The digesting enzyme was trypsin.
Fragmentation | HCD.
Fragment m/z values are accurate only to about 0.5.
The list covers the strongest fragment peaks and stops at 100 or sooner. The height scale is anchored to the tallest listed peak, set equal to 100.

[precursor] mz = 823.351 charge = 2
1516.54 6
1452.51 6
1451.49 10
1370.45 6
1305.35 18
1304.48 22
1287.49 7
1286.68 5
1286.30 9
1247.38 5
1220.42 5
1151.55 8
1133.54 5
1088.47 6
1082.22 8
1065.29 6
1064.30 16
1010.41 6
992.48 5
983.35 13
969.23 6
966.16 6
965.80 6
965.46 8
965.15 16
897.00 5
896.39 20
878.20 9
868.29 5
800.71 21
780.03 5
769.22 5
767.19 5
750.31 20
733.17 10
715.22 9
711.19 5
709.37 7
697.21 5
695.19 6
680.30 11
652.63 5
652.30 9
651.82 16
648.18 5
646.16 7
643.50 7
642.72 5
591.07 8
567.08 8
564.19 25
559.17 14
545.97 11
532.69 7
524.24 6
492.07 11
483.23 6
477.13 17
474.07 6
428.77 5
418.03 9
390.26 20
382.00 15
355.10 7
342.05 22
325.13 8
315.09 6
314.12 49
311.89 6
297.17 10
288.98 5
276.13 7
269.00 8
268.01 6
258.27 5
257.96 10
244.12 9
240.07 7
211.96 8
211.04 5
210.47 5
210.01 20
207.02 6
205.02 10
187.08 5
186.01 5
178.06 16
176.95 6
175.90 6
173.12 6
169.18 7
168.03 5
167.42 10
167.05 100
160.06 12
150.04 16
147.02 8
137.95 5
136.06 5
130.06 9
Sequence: H[+57.0215]FGC[+57.0215]SSYSVSSNEK 65%; or [+57.0215]-HFGC[+57.0215]SSYSVSSNEK 25%
Measured neutral mass: 1644.687 Da
Peak assignments (best match):
- 130.06: y1-NH3
- 136.06: imm Y
- 147.02: y1
- 167.05: a1
- 276.13: y2
- 314.12: a2
- 325.13: b2-NH3
- 342.05: b2
- 390.26: y3
- 477.13: y4
- 559.17: b4
- 564.19: y5
- 646.16: b5
- 715.22: b6-H2O
- 733.17: b6
- 750.31: y7
- 868.29: a7
- 878.20: b7-H2O
- 896.39: y8-NH3 or b7
- 965.46: b8-H2O
- 983.35: b8
- 1064.30: b9-H2O
- 1065.29: b9-H2O 13C
- 1247.38: y11
- 1304.48: y12
- 1305.35: y12 13C
- 1370.45: b12
- 1451.49: y13
- 1452.51: y13 13C